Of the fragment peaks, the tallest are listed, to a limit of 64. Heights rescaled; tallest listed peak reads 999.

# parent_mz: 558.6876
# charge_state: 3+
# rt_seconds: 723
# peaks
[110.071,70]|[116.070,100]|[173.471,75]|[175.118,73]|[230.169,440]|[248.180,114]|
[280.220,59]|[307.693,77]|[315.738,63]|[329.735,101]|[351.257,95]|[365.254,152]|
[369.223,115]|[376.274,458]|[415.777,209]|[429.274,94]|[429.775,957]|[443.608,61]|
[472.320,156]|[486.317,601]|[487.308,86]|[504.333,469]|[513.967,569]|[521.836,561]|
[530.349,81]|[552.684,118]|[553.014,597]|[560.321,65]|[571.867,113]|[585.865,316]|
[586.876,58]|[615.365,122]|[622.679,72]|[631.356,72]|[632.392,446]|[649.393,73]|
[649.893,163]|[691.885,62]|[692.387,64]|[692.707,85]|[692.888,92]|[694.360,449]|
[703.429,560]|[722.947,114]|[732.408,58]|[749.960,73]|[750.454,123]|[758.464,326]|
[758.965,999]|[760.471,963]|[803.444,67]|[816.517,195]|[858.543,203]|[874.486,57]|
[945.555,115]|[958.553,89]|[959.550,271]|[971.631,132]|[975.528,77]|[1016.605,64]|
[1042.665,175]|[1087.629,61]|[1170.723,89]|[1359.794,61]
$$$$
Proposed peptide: (+229.16)-K(+229.16)AAEIAQQK(+229.16) (prob. 99%)
Modifications: a TMT 6/10/11-plex tag on the N-terminus, a TMT 6/10/11-plex tag on K1 and a TMT 6/10/11-plex tag on K9; Explained intensity: 52%; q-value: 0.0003; Protein: RNB domain-containing protein (CTHT_0027950, G0S7F4); Location: 185-193; Measured neutral mass: 1673.041 Da; Order not fixed by the main ion series: none
Identified fragments: 230.169: intact tag, 329.735: b_2^2, 365.254: b_3^2, 376.274: y_1, 429.775: b_4^2, 486.317: b_5^2, 487.308: y_2-NH3, 504.333: y_2, 521.836: b_6^2, 552.684: p-H2O^3, 553.014: p-NH3^3, 585.865: b_7^2, 615.365: y_3-NH3, 632.392: y_3, 649.893: b_8^2, 703.429: y_4, 816.517: y_5, 858.543: b_4, 945.555: y_6, 971.631: b_5, 1042.665: b_6, 1087.629: y_8, 1170.723: b_7

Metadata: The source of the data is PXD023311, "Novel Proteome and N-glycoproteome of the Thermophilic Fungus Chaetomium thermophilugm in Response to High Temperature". The origin of the sample is Thermochaetoides thermophila. Experimental condition: strain: CGMCC 3.17990; material: mycelium; medium: CCM medium; time: 3 days growth; temperature: 30, 50 and 55 °C mixed in one TMT set; fraction: 12. For digestion, trypsin was used. Note that the data were acquired on Q Exactive Plus with HCD fragmentation.